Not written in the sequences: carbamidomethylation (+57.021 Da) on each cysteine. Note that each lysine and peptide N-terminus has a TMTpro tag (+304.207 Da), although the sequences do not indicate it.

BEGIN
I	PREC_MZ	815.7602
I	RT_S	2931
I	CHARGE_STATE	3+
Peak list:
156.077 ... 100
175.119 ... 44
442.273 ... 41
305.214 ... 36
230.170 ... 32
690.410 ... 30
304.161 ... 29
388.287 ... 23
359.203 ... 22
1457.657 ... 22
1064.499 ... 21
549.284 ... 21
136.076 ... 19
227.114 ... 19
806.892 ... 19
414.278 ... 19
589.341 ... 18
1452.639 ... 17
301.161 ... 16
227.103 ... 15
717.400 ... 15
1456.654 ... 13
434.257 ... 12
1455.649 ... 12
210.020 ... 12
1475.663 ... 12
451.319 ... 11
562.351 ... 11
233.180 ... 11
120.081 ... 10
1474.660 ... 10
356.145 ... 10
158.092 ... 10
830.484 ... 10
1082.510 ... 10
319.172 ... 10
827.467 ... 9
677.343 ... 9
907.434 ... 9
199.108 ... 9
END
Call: HFQLEQDKPEEQTAH [85%]; or something unlisted [15%]
Formula: C95[13C]14H167N25[15N]4O34; Theoretical neutral mass: 2444.2581 Da; Precursor mass error: +0.3 ppm; Explained intensity: 39%; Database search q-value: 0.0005; Taxon: Rattus norvegicus; Observed mass: 2444.259 Da; Peptide ends: one end was not made by the enzyme
Peak labels: y1 = 156.077, y2 = 227.114, b1 = 442.273, b2 = 589.341, b3 = 717.400, b3^2+ = 359.203, b4 = 830.484, a1 = 414.278, int(PEE) = 356.145, imm. F = 120.081, intact tag = 305.214

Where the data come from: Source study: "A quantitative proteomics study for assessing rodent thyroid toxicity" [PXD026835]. The origin of the sample is Rattus norvegicus. Sample details: strain: Wistar (RjHan:WI), male; material: liver; fraction: 2. Proteolytic enzyme: trypsin. Instrument and fragmentation method: Q Exactive HF, HCD.